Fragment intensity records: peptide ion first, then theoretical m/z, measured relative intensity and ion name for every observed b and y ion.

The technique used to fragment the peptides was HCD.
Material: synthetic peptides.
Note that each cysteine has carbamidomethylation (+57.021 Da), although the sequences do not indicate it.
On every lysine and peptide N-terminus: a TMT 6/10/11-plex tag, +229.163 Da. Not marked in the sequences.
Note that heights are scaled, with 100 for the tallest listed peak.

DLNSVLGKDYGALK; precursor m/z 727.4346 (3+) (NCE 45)
345.1971:100 (b1);
376.2757:52 (y1);
458.2812:22 (b2);
489.3598:18 (y2);
560.3969:10 (y3);
572.3242:34 (b3);
617.4184:17 (y4);
643.3976:9 (b8 2+);
655.3976:6 (y8 2+);
659.3562:42 (b4);
700.9111:16 (b9 2+);
711.9397:5 (y9 2+);
758.4246:21 (b5);
761.4739:3 (y10 2+);
780.4817:21 (y5);
782.4427:2 (b10 2+);
804.9899:2 (y11 2+);
810.9535:6 (b11 2+);
846.4720:3 (b12 2+);
862.0114:2 (y12 2+);
871.5087:10 (b6);
895.5087:10 (y6);
903.0141:1 (b13 2+);
928.5301:4 (b7);
1309.7880:2 (y8)

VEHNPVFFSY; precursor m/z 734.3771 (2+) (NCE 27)
182.0812:2 (y1);
269.1132:9 (y2);
403.7216:37 (b5 2+);
416.1816:5 (y3);
453.2558:100 (b6 2+);
458.2812:2 (b2);
526.7900:86 (b7 2+);
563.2500:4 (y4);
595.3401:12 (b3);
600.3242:28 (b8 2+);
643.8402:15 (b9 2+);
709.3831:46 (b4);
759.3712:10 (y6);
806.4358:2 (b5);
873.4141:1 (y7);
905.5042:29 (b6);
1052.5726:16 (b7);
1199.6411:3 (b8)

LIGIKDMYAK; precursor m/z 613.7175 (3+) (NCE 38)
343.2543:64 (b1);
376.2757:32 (y1);
447.3128:26 (y2);
456.3383:29 (b2);
492.3545:12 (b5 2+);
513.3598:18 (b3);
549.8680:100 (b6 2+);
607.3544:19 (y6 2+);
610.3762:20 (y3);
615.3882:16 (b7 2+);
626.4438:9 (b4);
663.8964:6 (y7 2+);
692.4072:46 (y8 2+);
696.9199:15 (b8 2+);
732.4385:10 (b9 2+);
741.4167:46 (y4);
748.9492:42 (y9 2+);
856.4436:14 (y5);
1098.7288:3 (b6);
1213.7015:2 (y6)

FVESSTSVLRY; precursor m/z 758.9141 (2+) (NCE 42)
182.0812:5 (y1);
338.1823:15 (y2);
377.2386:100 (b1);
451.2664:11 (y3);
476.3070:48 (b2);
550.3348:4 (y4);
605.3496:73 (b3);
637.3668:10 (y5);
668.3771:12 (b10 2+);
692.3817:46 (b4);
738.4145:8 (y6);
779.4137:45 (b5);
825.4465:16 (y7);
880.4614:41 (b6);
912.4785:56 (y8);
967.4934:75 (b7);
1041.5211:35 (y9);
1066.5618:13 (b8);
1140.5895:41 (y10);
1179.6459:20 (b9)

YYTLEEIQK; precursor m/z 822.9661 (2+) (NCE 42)
376.2757:50 (y1);
393.2336:100 (b1);
504.3343:40 (y2);
556.2969:58 (b2);
617.4184:22 (y3);
657.3445:58 (b3);
746.4610:13 (y4);
770.4286:25 (b4);
875.5035:9 (y5);
899.4712:41 (b5);
988.5876:5 (y6);
1028.5138:31 (b6);
1089.6353:5 (y7);
1141.5979:5 (b7);
1252.6986:3 (y8);
1269.6565:1 (b8)

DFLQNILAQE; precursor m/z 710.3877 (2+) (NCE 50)
148.0604:8 (y1);
276.1190:3 (y2);
345.1971:69 (b1);
492.2656:100 (b2);
605.3496:67 (b3);
733.4082:53 (b4);
847.4511:34 (b5);
960.5352:2 (b6)

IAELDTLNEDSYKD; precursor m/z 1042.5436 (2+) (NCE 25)
343.2543:39 (b1);
414.2914:22 (b2);
491.3027:15 (y2);
543.3340:33 (b3);
654.3660:8 (y3);
656.4180:22 (b4);
741.3980:65 (y4);
771.4450:72 (b5);
856.4250:11 (y5);
872.4927:16 (b6);
976.0248:100 (b13 2+);
985.5767:34 (b7);
1099.5105:26 (y7);
1212.5946:9 (y8);
1228.6622:8 (b9);
1313.6422:44 (y9);
1343.6892:43 (b10);
1428.6692:11 (y10);
1541.7533:10 (y11);
1670.7959:5 (y12);
1741.8330:9 (y13)

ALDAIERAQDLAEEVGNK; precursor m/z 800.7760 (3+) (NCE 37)
301.2073:25 (b1);
376.2757:23 (y1);
414.2914:11 (b2);
490.3187:11 (y2);
499.7953:12 (b7 2+);
529.3184:61 (b3);
547.3401:50 (y3);
599.3431:7 (b9 2+);
600.3555:16 (b4);
646.4086:30 (y4);
656.8566:100 (b10 2+);
713.4395:25 (b5);
748.9172:9 (b12 2+);
775.4511:18 (y5);
779.9230:14 (y12 2+);
813.4385:21 (b13 2+);
842.4821:14 (b6);
844.4443:4 (y13 2+);
877.9597:29 (b14 2+);
904.4937:12 (y6);
927.4940:9 (b15 2+);
936.5048:34 (y15 2+);
956.0047:4 (b16 2+);
975.5308:11 (y7);
994.0183:7 (y16 2+);
998.5832:2 (b7);
1013.0261:4 (b17 2+);
1050.5603:9 (y17 2+);
1088.6149:25 (y8);
1203.6418:4 (y9);
1312.7058:4 (b10);
1402.7375:2 (y11)

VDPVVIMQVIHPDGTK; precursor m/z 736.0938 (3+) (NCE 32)
329.2386:3 (b1);
373.7159:6 (y5 2+);
376.2757:6 (y1);
442.2454:22 (y6 2+);
444.2656:25 (b2);
498.7874:3 (y7 2+);
534.3448:19 (y3);
640.3867:6 (b4);
649.3718:9 (y4);
730.9285:22 (b11 2+);
739.4551:22 (b5);
746.4246:100 (y5);
852.5392:25 (b6);
865.4791:6 (b14 2+);
882.0080:12 (y14 2+);
883.4835:31 (y6);
983.5797:9 (b7);
996.5676:9 (y7);
1111.6383:9 (b8);
1210.7067:12 (b9);
1323.7908:19 (b10)

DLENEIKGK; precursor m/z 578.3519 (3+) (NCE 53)
345.1971:100 (b1);
376.2757:11 (y1);
433.2972:25 (y2);
452.3232:1 (y4 2+);
458.2812:20 (b2);
587.3238:21 (b3);
701.3668:17 (b4);
830.4093:14 (b5);
943.4934:2 (b6)

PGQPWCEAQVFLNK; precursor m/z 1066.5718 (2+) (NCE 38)
327.2230:2 (b1);
376.2757:34 (y1);
384.2444:33 (b2);
490.3187:34 (y2);
512.3030:100 (b3);
603.4027:24 (y3);
609.3558:3 (b4);
750.4711:31 (y4);
795.4351:13 (b5);
849.5396:12 (y5);
955.4658:6 (b6);
977.5981:6 (y6);
1048.6353:9 (y7);
1084.5083:13 (b7);
1155.5454:8 (b8);
1177.6779:4 (y8);
1283.6040:14 (b9);
1337.7085:5 (y9);
1382.6725:9 (b10);
1523.7878:1 (y10);
1529.7408:3 (b11);
1620.8406:8 (y11);
1642.8250:1 (b12)

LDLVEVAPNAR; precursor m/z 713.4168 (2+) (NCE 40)
175.1190:44 (y1);
246.1561:10 (y2);
343.2543:25 (b1);
360.1990:1 (y3);
457.2518:27 (y4);
458.2812:100 (b2);
528.2889:17 (y5);
571.3653:37 (b3);
627.3573:27 (y6);
670.4337:26 (b4);
756.3999:12 (y7);
799.4763:53 (b5);
855.4683:11 (y8);
898.5447:19 (b6);
968.5524:29 (y9);
969.5818:24 (b7);
1083.5793:13 (y10)

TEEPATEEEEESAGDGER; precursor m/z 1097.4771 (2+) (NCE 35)
175.1190:24 (y1);
304.1616:2 (y2);
331.2179:16 (b1);
361.1830:100 (y3);
460.2605:39 (b2);
476.2100:2 (y4);
533.2314:5 (y5);
589.3031:64 (b3);
604.2686:5 (y6);
686.3558:6 (b4);
691.3005:18 (y7);
757.3929:14 (b5);
803.3292:2 (y15 2+);
820.3431:10 (y8);
858.4406:7 (b6);
949.3857:11 (y9);
987.4832:12 (b7);
1078.4283:10 (y10);
1116.5258:11 (b8);
1207.4709:13 (y11);
1245.5684:12 (b9);
1336.5135:6 (y12);
1374.6110:9 (b10);
1437.5612:8 (y13);
1503.6536:10 (b11);
1508.5983:5 (y14);
1590.6857:4 (b12);
1605.6511:49 (y15);
1661.7228:3 (b13);
1734.6937:7 (y16);
1833.7711:14 (b15);
1863.7362:6 (y17)